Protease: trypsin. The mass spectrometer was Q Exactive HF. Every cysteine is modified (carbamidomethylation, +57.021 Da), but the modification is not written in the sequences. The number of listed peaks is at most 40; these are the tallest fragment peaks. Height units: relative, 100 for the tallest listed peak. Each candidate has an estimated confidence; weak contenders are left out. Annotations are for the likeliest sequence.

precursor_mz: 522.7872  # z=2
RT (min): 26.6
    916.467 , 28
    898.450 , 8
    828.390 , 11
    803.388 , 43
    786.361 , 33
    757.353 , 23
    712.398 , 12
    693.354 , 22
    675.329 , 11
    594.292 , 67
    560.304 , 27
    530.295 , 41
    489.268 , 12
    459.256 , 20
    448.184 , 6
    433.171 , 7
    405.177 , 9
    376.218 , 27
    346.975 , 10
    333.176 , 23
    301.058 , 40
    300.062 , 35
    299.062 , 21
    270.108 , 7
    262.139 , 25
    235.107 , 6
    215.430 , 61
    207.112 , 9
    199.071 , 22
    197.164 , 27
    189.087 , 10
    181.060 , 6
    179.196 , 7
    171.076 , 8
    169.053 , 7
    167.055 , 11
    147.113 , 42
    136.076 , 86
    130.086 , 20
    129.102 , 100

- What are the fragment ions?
  y1-H2O (129.102) | y1-NH3 (130.086) | y1 (147.113) | y2 (262.139) | y3 (333.176) | y5 (489.268) | y6 (560.304) | y7 (675.329) | b7 (712.398) | y8-NH3 (786.361) | y8 (803.388) | y9 (916.467)

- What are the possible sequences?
  #1 KIQDAGVADK	99%